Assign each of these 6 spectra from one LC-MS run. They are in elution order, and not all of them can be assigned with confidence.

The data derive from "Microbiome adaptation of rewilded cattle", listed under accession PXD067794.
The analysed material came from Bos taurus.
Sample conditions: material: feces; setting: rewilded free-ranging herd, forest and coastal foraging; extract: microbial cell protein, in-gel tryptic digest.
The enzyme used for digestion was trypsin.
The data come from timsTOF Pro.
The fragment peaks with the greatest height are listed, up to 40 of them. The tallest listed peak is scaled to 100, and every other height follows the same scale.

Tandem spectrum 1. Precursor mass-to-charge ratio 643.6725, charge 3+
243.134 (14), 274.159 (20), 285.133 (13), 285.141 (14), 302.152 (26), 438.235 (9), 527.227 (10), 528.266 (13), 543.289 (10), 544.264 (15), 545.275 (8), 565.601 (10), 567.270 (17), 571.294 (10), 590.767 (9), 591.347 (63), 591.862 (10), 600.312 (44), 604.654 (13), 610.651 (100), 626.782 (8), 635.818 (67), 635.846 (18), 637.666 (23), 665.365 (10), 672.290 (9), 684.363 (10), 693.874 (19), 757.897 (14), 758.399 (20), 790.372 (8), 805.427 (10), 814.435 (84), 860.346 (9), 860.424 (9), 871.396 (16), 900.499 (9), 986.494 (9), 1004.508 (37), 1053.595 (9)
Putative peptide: VW[Oxidation]LEAKVETEKPEQAR
Confidence: 0.40
Ions assigned: 600.31 = y5, 544.26 = y9^2+, 757.90 = y13^2+, 814.44 = y14^2+, 610.65 = y15^3+, 302.15 = b2, 665.37 = b11^2+, 684.36 = y12-H2O^2+, 805.43 = y14-H2O^2+, 528.27 = b9-NH3^2+, 274.16 = a2, 637.67 = p-H2O^3+, 758.40 = y13^2+ iso1

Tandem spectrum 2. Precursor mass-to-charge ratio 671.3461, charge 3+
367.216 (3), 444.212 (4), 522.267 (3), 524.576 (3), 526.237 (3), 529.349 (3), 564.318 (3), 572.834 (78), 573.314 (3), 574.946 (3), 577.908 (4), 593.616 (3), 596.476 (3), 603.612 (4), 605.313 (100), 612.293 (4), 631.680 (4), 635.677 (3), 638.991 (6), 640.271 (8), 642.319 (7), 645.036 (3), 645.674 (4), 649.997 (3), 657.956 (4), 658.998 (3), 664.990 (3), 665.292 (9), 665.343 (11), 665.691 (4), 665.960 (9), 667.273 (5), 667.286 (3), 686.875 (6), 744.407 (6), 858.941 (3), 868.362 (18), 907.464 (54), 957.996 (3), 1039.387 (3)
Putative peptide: PTPNDDLDPGTRKPVSFR
Confidence: 0.90
PTMs: none; Precursor error: +2.1 ppm; Matched intensity: 72%; Termini: one end was not made by the enzyme
Ions assigned: 367.22 = y6^2+, 572.83 = y10^2+, 686.88 = y12^2+, 744.41 = y13^2+, 858.94 = y15^2+, 907.46 = y16^2+, 605.31 = y16^3+, 958.00 = y17^2+, 638.99 = y17^3+, 868.36 = b8, 564.32 = y10-NH3^2+, 665.34 = p-H2O^3+

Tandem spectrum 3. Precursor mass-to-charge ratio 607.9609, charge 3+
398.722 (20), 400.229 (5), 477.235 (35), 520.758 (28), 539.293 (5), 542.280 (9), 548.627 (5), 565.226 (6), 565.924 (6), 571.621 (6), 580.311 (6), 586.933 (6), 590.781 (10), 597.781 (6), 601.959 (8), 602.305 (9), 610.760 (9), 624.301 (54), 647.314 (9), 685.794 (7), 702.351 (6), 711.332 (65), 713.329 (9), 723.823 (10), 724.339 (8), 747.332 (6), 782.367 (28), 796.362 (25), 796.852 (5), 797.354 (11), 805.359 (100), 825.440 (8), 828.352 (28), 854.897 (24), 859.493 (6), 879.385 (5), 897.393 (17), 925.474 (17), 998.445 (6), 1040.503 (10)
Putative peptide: LVYREYTDASFSNQ[Deamidated]K
Confidence: 0.75
Other contenders: LVYREYTDASFSN[Deamidated]QK 0.20
Same sequence; the site is what is uncertain.
Ions assigned (first sequence): 477.24 = y4, 624.30 = y5, 711.33 = y6, 782.37 = y7, 897.39 = y8, 998.45 = y9, 723.82 = y12^2+, 805.36 = y13^2+, 854.90 = y14^2+, 925.47 = b7, 1040.50 = b8, 520.76 = b8^2+, 879.39 = y8-H2O, 796.36 = y13-H2O^2+, 796.85 = y13-NH3^2+, 590.78 = b10-H2O^2+, 601.96 = p-H2O^3+

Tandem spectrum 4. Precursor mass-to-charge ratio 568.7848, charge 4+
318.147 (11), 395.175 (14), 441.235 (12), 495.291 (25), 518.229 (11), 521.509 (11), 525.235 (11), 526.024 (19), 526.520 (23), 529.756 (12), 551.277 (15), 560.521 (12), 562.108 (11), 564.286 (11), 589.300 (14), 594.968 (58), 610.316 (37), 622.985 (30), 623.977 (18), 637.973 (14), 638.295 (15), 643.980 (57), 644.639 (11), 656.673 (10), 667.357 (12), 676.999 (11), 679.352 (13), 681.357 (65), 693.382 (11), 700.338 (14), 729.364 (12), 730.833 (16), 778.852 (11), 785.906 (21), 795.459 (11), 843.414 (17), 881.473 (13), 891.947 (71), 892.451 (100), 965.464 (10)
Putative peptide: ATAVM[Oxidation]PDGQ[Deamidated]FKDISLADYKGK
Confidence: 0.80
Ions assigned: 495.29 = y4, 610.32 = y5, 681.36 = y6, 881.47 = y8, 441.24 = y8^2+, 785.91 = y14^2+, 843.41 = y15^2+, 891.95 = y16^2+, 594.97 = y16^3+, 965.46 = y17^2+, 643.98 = y17^3+, 677.00 = y18^3+, 730.83 = b14-H2O^2+, 564.29 = p-H2O^4+, 318.15 = internal AVM[Oxidation], 892.45 = y16^2+ iso1

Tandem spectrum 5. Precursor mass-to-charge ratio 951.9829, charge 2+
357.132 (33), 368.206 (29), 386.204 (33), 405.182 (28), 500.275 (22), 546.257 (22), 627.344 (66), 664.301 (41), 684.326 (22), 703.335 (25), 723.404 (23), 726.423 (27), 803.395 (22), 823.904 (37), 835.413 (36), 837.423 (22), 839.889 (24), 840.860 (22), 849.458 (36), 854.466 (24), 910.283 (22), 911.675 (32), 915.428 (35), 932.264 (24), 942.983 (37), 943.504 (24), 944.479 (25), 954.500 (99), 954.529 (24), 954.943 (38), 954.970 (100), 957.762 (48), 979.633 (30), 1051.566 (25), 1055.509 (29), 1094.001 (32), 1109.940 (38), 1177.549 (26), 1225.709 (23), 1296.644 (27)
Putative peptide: NALSQIVDIDGIW[Oxidation]EGTR
Confidence: 0.35
Ions assigned: 664.30 = y5, 1177.55 = y10, 386.20 = b4, 627.34 = b6, 726.42 = b7, 954.53 = b9, 942.98 = p-H2O^2+

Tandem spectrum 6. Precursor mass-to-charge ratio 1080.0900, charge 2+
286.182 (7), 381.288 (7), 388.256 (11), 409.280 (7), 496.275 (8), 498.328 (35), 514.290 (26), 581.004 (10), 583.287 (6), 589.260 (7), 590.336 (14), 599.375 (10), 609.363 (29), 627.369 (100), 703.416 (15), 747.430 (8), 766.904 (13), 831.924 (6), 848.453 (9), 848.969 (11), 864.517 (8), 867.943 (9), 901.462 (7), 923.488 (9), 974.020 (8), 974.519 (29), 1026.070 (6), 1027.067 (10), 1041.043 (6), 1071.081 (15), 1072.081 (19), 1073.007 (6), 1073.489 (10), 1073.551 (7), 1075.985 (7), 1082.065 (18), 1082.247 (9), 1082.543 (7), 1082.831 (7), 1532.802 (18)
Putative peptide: IVTIAEPFNTELQLW[Oxidation]QIK
Confidence: 0.35
Ions assigned: 388.26 = y3, 590.34 = y4, 703.42 = y5, 1532.80 = y12, 766.90 = y12^2+, 923.49 = y15^2+, 974.02 = y16^2+, 498.33 = b5, 627.37 = b6, 409.28 = b4-H2O, 609.36 = b6-H2O, 599.38 = a6, 1071.08 = p-H2O^2+, 589.26 = internal PFNTE